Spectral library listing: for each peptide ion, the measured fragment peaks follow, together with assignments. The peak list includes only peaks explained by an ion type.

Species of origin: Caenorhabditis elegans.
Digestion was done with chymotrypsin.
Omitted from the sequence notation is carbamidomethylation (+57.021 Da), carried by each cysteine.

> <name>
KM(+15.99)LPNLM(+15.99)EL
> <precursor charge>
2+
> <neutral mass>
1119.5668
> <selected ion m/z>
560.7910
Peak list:
132.102  26 (y1); 212.140  12 (b2-CH4SO); 243.134  94 (y2-H2O); 261.145  7 (y2); 276.138  15 (b2);
325.188  26 (internal-LPN); 325.224  19 (b3-CH4SO); 344.182  6 (y3-CH4SO); 357.206  8 (b6 2+); 389.222  36 (b3);
390.170  13 (y3-H2O); 408.181  16 (y3); 438.272  6 (internal-LPNL); 472.224  26 (internal-M(+15.99)LPN); 536.320  12 (b5-CH4SO);
583.293  11 (b5-NH3); 600.319  100 (b5); 601.266  12 (internal-PNLM(+15.99)E); 649.404  19 (b6-CH4SO); 668.364  16 (y6-CH4SO);
685.407  8 (a6); 696.376  10 (b6-NH3); 713.402  84 (b6); 732.362  11 (y6); 796.440  22 (b7-CH4SO);
860.438  10 (b7); 925.483  12 (b8-CH4SO); 989.479  7 (b8)
$$$$
Reliability: secure

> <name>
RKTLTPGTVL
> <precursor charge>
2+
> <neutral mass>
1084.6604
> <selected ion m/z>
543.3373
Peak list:
132.102  9 (y1); 155.081  12 (internal-PG); 173.128  14 (internal-TV-CO); 201.123  14 (internal-TV); 215.139  4 (internal-TL);
231.170  21 (y2); 238.119  19 (internal-TPG-H2O); 256.129  17 (internal-TPG); 368.727  9 (b7-H2O 2+); 471.341  5 (a4);
486.293  11 (y5); 499.336  6 (b4); 572.388  14 (a5); 582.373  34 (b5-H2O); 600.383  46 (b5);
726.463  5 (a7); 754.458  30 (b7); 827.511  45 (a8); 837.494  100 (b8-H2O); 855.506  68 (b8);
926.580  32 (a9); 936.563  14 (b9-H2O); 954.574  20 (b9)
$$$$
Reliability: secure